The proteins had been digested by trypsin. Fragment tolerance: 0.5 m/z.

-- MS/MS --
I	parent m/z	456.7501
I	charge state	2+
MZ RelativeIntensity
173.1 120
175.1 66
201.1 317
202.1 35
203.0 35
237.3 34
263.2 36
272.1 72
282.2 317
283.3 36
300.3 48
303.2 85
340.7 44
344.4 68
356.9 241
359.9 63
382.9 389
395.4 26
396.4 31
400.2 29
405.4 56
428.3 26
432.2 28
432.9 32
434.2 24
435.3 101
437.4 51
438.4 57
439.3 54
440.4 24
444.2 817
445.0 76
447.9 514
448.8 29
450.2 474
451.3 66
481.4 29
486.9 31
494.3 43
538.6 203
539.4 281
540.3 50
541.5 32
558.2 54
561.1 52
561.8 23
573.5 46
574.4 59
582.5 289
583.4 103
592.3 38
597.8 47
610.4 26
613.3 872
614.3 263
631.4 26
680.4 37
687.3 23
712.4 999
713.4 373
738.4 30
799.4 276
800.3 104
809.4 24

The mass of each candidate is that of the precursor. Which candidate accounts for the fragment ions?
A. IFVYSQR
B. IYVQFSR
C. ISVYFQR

C. Totals of matched b and y ions: 7 for A, 4 for B and 12 for C.

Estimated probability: 99%
Identified fragments: y1 (175.1) | y2 (303.2) | y3 (450.2) | y4 (613.3) | y5 (712.4) | y5 2+ (356.9) | y6 (799.4) | b2 (201.1) | b5 (610.4) | b6 (738.4) | y3-H2O (432.2) | b3-H2O (282.2) | b5-H2O (592.3) | a2 (173.1) | a3 (272.1) | a4 (435.3) | parent-H2O 2+ (447.9) | y3 isotope (451.3) | y4 isotope (614.3) | y5 isotope (713.4) | y6 isotope (800.3)